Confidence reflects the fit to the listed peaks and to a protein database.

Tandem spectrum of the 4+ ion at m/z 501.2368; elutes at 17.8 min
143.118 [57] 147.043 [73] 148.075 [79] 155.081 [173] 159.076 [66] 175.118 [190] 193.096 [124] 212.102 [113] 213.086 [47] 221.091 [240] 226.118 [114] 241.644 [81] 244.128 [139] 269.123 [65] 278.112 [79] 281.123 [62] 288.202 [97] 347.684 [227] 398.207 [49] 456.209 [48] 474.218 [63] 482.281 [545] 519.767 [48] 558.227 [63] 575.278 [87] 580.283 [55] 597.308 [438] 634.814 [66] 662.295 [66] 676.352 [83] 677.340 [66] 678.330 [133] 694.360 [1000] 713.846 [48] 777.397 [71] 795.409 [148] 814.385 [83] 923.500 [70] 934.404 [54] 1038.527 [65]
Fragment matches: 175.118 y1+ +R, 288.202 y2+ +L, 482.281 y4+ +GH, 241.644 y4++, 597.308 y5+ +N[+0.9840], 694.360 y6+ +P, 347.684 y6++, 795.409 y7+ +T, 398.207 y7++, 923.500 y8+ +K, 1038.527 y9+ +D, 519.767 y9++, 634.814 y11++ +TE, 678.330 y12++ +S, 713.846 y13++ +A, 814.385 y16++ +GGS, 221.091 b2+ +YG, 278.112 b3+ +G, 580.283 y5-NH3+, 677.340 y6-NH3+, 777.397 y7-H2O+, 575.278 y10-H2O++, 558.227 b7-H2O+, 193.096 a2+, 155.081 GP internal, 159.076 SA internal, 212.102 GGP internal, 213.086 PN[+0.9840] internal, 244.128 DK internal, 269.123 GGPG internal, 474.218 TEDK internal
Sequences that fit:
1) YGGPGGSASTEDKTPN[+0.9840]GHLR [0.99]
Modifications: deamidation on N16; Monoisotopic mass: 2000.9188 Da; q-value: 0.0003; Protein's organism: Phaeodactylum tricornutum; Order not fixed by the main ion series: Y1-G2, G5-S7, T10-E11, G17-H18

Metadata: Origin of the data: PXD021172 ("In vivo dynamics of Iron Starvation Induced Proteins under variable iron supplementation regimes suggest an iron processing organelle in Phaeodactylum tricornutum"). The sample derives from Phaeodactylum tricornutum. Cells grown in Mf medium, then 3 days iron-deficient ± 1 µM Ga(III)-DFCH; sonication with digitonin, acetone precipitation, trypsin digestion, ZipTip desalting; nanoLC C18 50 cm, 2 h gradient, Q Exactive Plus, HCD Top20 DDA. Conditions of this sample: material: cells. Digestion of the proteins employed trypsin. The measurements were made on Q Exactive Plus.